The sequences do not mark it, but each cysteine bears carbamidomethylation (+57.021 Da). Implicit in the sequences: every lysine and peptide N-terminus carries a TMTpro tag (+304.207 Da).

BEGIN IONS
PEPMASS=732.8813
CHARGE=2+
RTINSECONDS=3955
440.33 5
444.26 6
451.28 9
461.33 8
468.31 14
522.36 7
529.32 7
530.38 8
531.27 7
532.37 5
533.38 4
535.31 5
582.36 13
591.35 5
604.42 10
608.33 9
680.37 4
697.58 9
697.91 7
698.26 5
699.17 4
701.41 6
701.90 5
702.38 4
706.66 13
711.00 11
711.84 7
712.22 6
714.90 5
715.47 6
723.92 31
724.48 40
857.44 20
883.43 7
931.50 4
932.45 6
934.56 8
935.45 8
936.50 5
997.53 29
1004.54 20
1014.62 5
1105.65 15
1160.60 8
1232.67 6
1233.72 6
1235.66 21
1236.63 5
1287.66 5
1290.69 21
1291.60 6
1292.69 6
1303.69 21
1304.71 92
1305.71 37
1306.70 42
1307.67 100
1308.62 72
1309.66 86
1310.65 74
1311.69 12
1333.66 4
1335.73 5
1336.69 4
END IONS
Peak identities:
y4 461.33
y5 +F 608.33
y7 +FQ 883.43
y8 +N 997.53
b1 +Y 468.31
b2 +N 582.36
b4 +FQ 857.44
b5 +F 1004.54
b6 +T 1105.65
b8 +GQ 1290.69
y4-NH3 444.26
y5-NH3 591.35
a1 440.33
a3 701.41
precursor-H2O++ 723.92
b8 13C 1291.60
Candidate: YNFQFTGQR, 99%
Mods: only the fixed ones | Formula: C61[13C]7H98N16[15N]2O18 | Precursor error: -0.1 ppm | Explained intensity: 21% | Bonds covered: 6 of 8 | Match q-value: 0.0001 | Neutral mass: 1463.748 Da

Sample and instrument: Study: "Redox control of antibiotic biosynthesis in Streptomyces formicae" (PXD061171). Taxonomy: Streptomyces formicae. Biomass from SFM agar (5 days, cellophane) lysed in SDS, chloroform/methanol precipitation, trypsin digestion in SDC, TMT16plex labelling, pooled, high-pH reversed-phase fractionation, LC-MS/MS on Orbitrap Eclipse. Experimental condition: material: whole-cell biomass; medium: SFM agar; time: 5 days growth. The proteins underwent trypsin digestion. Note that the data were acquired on Orbitrap Eclipse with CID fragmentation. Expect fragment mass errors of up to 0.5 m/z.